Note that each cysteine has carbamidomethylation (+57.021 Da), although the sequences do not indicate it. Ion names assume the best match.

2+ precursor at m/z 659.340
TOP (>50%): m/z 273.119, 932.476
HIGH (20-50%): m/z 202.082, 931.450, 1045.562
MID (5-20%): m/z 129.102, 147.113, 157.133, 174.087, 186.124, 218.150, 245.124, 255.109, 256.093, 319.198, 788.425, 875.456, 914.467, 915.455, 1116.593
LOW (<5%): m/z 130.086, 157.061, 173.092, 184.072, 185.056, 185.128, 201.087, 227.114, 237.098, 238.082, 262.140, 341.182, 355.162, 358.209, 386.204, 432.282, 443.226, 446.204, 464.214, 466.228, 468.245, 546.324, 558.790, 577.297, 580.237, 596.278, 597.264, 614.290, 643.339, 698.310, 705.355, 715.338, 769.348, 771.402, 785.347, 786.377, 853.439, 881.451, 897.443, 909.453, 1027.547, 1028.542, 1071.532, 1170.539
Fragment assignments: 932.476 y9, 273.119 b3, 202.082 b2, 1045.562 y10, 129.102 y1-H2O, 875.456 y8, 255.109 b3-H2O, 1116.593 y11, 319.198 y3, 915.455 y9-NH3, 245.124 a3, 174.087 a2, 914.467 y9-H2O, 256.093 b3-NH3, 157.133 internal AI-CO, 788.425 y7, 147.113 y1, 218.150 y2, 386.204 b4, 432.282 y4, 1028.542 y10-NH3, 184.072 b2-H2O, 546.324 y5, 173.092 internal TA, 1027.547 y10-H2O, 185.128 internal AI, 771.402 y7-NH3, 130.086 y1-NH3, 443.226 b5, 643.339 y6-NH3, 358.209 a4, 185.056 b2-NH3
Proposed peptide: NSAIGSQNNLTAK (very strong, 99%)
PTMs: none | Chemical formula: C53H92N18O21 | Bond coverage: 10 of 12 | From protein: PKD domain containing protein (Fjoh_0604, A5FMD4) | Residues: 1034-1046 | Organism: Flavobacterium johnsoniae | Precursor neutral mass: 1316.665 Da | Residues whose order the peaks leave open: N1-S2, Q7-N8

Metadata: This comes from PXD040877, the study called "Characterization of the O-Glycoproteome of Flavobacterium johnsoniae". The sample under study is from Flavobacterium johnsoniae UW101. Peptides were produced with trypsin as the protease. Note that the instrument was Orbitrap Fusion Lumos.